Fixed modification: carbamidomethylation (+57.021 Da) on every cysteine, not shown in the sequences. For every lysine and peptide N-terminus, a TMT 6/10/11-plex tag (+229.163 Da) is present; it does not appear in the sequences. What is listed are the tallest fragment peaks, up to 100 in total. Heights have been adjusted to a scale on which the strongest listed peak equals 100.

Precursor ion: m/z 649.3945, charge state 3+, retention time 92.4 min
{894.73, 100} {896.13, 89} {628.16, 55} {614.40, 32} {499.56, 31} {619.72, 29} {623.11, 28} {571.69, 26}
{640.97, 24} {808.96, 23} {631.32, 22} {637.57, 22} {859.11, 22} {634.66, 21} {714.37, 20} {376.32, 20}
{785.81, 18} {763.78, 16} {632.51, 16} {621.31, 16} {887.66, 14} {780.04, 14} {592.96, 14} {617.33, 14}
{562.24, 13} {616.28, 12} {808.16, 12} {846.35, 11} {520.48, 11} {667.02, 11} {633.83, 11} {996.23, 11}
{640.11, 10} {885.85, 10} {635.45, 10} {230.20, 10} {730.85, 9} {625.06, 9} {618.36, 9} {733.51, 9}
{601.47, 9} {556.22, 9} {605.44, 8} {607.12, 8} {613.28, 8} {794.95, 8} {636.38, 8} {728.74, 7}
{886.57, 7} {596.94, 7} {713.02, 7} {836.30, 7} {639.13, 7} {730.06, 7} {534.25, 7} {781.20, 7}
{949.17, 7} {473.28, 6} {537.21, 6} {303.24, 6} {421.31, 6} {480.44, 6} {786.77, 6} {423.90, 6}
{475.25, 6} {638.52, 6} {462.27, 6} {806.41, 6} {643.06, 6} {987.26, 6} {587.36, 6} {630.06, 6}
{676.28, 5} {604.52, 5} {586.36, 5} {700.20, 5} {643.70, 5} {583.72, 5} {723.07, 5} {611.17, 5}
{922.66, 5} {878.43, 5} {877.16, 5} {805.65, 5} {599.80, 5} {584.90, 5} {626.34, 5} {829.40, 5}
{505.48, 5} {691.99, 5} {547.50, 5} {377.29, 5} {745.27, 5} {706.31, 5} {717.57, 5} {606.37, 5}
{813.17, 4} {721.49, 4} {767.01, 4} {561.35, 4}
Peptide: TGPEMQNILKK
Probability: 0.90
Not ruled out: nothing close
Modifications: only the fixed ones
Elemental formula: C78[13C]12H155N18[15N]3O23S
Error: -1.1 ppm
Intensity explained: 13%
Bond coverage: 6 of 10
Protein: Multiple inositol polyphosphate phosphatase 1 (MINPP1, Q9UNW1)
Observed mass: 1945.162 Da
Residues whose order the peaks leave open: P3-E4, Q6-L9
Ions assigned:
- 376.32: y1+
- 733.51: y2+
- 601.47: y6++
- 667.02: y7++
- 780.04: y9++
- 520.48: y9+++
- 808.96: y10++
- 614.40: b4+
- 745.27: b5+
- 785.81: b10++
- 303.24: a1+
- 377.29: y1+ M+1

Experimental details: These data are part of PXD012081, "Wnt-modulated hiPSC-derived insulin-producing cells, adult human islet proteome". Source organism: Homo sapiens. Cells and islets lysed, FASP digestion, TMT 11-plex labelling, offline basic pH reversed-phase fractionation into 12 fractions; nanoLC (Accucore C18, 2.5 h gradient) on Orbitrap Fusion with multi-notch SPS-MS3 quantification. The sample: run type: fraction series; material: hiPSC-derived pancreatic endocrine cells and adult pancreatic islets (mixed in TMT pool); extract: basic pH reversed-phase peptide fraction. Proteins were subjected to digestion with trypsin. The peptide ions were fragmented by CID; the mass spectrometer was Orbitrap Fusion. The fragment scans are low resolution (about ±0.5 m/z).